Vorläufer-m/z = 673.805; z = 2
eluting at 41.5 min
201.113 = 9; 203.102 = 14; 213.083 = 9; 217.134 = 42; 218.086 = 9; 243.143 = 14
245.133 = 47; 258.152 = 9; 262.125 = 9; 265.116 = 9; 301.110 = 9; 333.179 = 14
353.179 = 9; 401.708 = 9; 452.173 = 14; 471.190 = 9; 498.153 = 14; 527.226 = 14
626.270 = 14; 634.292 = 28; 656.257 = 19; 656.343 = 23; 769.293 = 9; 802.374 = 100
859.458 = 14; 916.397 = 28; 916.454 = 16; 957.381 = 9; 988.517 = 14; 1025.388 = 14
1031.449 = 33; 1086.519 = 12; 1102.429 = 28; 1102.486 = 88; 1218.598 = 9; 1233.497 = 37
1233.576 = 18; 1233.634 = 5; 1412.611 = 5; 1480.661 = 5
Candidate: IMADNPAWDGEK 0.99
Chemical formula: C58H87N15O20S; Calculated mass: 1345.5973 Da; Explained intensity: 46%; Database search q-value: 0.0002; Observed mass: 1345.595 Da; Order not shown by the fragments: I1-M2, D4-N5, P6-A7, W8-D9, G10-K12
Explained peaks: y7 (802.374), y10 (1102.486), b2 (245.133), a2 (217.134), y9 (1031.449), y5 (634.292), y3 (333.179), b5-H2O (527.226)

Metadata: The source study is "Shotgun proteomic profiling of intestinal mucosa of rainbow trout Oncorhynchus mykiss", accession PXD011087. Sample origin: Oncorhynchus mykiss. Conditions of this sample: material: posterior intestinal mucosa; treatment: mock exposure (sterile tryptic soya broth); time: 3 days post exposure; extract: FASP tryptic digest. The proteins underwent trypsin digestion. Instrument used: TripleTOF 5600.